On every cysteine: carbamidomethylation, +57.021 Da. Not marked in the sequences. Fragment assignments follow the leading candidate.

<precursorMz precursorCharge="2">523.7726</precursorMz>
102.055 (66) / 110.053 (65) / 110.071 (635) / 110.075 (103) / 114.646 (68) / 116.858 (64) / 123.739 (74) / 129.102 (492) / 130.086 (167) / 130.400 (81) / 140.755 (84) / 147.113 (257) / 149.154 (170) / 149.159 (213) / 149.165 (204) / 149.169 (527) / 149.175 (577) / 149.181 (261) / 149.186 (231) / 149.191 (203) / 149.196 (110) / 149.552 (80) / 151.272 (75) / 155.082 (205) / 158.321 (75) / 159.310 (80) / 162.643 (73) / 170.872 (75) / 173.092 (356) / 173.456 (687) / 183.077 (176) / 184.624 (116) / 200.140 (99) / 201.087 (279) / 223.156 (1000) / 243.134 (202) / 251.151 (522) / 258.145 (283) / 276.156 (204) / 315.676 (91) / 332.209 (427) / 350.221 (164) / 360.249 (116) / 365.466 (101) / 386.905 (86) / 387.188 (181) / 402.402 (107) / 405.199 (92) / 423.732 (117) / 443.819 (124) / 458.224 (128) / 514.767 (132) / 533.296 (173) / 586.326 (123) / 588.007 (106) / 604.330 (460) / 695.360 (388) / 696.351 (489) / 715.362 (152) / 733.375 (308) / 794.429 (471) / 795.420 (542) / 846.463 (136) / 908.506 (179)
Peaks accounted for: y1-H2O at 129.102, y5 at 604.330, a2 at 173.092, y6 at 733.375, y2-H2O at 258.145, b2 at 201.087, y1 at 147.113, y2 at 276.156, y3-H2O at 387.188, b2-H2O at 183.077, y4 at 533.296, y1-NH3 at 130.086, y6-H2O at 715.362, y7 at 846.463, parent-H2O 2+ at 514.767, internal-EAKE at 458.224, y5-H2O at 586.326, y7 2+ at 423.732, y3 at 405.199, a1 at 102.055
Peptide: EALEAKEEK
How sure: 99%
Competing matches: none
Modified residues: none | Formula: C44H75N11O18 | Calculated mass: 1045.5292 Da | Precursor mass error: +1.4 ppm | Cleavages seen: 7 of 8 | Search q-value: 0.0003 | From protein: Lipoprotein (HMPREF0397_0096, D5RA61) | Position in protein: 240-248 | Taxon: Fusobacterium nucleatum | Precursor neutral mass: 1045.531 Da | Order taken from the database: E1-A2

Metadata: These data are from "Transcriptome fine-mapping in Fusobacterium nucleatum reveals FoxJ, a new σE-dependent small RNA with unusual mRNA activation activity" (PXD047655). The specimen is from Fusobacterium nucleatum subsp. nucleatum ATCC 23726. The proteins had been digested by trypsin. Spectra from Orbitrap Fusion, fragmentation method HCD.